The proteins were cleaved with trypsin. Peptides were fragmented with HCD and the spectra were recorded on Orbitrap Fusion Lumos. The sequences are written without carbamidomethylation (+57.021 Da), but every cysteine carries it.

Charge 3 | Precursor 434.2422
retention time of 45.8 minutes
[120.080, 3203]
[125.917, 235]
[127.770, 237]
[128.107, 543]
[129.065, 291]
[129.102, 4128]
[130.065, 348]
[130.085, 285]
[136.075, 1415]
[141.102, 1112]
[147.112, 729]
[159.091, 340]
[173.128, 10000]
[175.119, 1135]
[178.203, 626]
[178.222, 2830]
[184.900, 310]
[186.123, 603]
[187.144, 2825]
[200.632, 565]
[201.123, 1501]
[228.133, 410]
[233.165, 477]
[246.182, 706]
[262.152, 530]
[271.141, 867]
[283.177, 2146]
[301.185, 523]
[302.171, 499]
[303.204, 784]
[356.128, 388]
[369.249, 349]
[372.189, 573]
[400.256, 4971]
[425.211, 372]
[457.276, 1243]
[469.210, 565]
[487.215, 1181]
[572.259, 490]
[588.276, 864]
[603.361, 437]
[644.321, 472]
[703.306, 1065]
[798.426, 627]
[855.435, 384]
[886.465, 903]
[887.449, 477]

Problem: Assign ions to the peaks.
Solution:
y2 +KV	246.182
y3 +G	303.204
y4 +P	400.256
y4(2+)	200.632
y6 +ED	644.321
y7 +K[+114.0429]	886.465
b2 +TV	201.123
b3 +T	302.171
a2	173.128
PGK internal	283.177
TLK[+114.0429] internal	457.276
K[+114.0429]ED internal	487.215

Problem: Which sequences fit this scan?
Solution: {"TVTLK[+114.0429]EDPGKV": 0.99}

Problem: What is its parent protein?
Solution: Glutamine--tRNA ligase (QARS1, P47897), residues 765 to 775.

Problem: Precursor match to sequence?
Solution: Computed m/z 434.2418, giving +1.0 ppm error.

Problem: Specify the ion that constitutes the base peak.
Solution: m/z 173.128 is labelled a2, which refers to the first 2 residues (TV), charge 1+, minus CO.

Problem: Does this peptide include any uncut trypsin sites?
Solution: Cleavage was missed after K10, for a total of 1.